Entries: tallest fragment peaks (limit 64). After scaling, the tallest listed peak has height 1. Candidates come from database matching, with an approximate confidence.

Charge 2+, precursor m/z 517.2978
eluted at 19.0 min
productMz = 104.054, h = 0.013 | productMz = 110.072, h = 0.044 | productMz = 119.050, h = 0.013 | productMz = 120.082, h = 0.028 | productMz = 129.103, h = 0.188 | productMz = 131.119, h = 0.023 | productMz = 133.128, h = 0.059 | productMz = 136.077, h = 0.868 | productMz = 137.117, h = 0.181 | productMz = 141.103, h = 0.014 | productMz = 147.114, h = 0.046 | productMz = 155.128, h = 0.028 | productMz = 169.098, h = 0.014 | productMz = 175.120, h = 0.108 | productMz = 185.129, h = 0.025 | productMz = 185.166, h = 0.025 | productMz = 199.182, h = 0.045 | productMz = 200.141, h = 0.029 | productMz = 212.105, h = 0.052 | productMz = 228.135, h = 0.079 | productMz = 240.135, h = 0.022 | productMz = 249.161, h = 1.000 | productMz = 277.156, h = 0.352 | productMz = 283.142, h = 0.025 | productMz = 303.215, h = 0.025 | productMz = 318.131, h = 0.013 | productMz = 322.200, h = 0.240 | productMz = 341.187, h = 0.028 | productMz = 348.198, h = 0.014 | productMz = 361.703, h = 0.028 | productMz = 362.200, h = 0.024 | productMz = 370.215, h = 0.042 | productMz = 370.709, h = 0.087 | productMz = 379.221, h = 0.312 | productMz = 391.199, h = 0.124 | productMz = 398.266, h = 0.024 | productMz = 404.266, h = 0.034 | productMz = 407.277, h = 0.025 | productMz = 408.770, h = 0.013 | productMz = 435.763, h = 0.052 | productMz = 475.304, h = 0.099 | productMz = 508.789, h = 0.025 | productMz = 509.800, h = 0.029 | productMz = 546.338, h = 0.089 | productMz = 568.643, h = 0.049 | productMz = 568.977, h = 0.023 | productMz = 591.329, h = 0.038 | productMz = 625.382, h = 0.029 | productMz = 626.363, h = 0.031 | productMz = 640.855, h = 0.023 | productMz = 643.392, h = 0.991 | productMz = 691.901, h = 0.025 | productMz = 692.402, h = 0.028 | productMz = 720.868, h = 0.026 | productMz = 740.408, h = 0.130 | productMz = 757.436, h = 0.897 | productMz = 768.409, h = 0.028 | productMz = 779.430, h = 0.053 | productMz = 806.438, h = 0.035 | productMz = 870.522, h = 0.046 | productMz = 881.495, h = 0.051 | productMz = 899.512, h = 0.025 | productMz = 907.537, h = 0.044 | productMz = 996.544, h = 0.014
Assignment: YINPAATKR - confident, 99%
Molecular formula: C46H76N14O13
Calculated mass: 1032.5716 Da
Intensity explained: 81%
Bonds covered: 8 of 8
Protein match: RING-type E3 ubiquitin-protein ligase PPIL2 (PPIL2, Q13356)
Neutral mass: 1032.581 Da
Order not shown by the fragments: none
Annotation: 249.16 [a2] | 643.39 [y6] | 757.44 [y7] | 136.08 [immonium Y] | 277.16 [b2] | 379.22 [y7++] | 322.20 [y6++] | 740.41 [y7-NH3] | 391.20 [b3] | 175.12 [y1] | 475.30 [y4] | 546.34 [y5] | 370.71 [y7-NH3++] | 228.14 [internal-IN] | 435.76 [y8++] | 212.11 [internal-NP] | 870.52 [y8] | 370.22 [y7-H2O++] | 404.27 [y3] | 626.36 [y6-NH3] | 200.14 [internal-IN-CO] | 625.38 [y6-H2O] | 303.22 [y2] | 283.14 [internal-NPA] | 240.14 [internal-PAA] | 141.10 [internal-PA-CO] | 169.10 [internal-PA]

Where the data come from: Species of origin: Homo sapiens. Conditions of this sample: extract: whole proteome; method: triplex SILAC (light/medium/heavy), basic reversed-phase fractionation, Q Exactive; silac mix: light DMSO, medium lenalidomide 1 uM, heavy lenalidomide 10 uM; fraction: 23. Digestion of the proteins employed trypsin. Dissociation method: HCD.